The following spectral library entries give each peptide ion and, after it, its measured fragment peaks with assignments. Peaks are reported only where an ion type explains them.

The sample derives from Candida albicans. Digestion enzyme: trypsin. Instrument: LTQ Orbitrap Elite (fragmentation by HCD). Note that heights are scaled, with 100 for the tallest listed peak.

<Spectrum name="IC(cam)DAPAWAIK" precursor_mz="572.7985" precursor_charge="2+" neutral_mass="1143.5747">
<productMz>129.103 130.087 133.044 147.114 159.093 260.198 274.124 331.236 517.316 685.407 871.473 1031.510</productMz>
<intensity>100 45 41 82 26 30 27 27 28 44 41 25</intensity>
<label>"y1-H2O" "y1-NH3" "imm C(cam)" "y1" "imm W" "y2" "b2" "y3" "y4" "y6" "y8" "y9"</label>
</Spectrum>
Match probability: 99%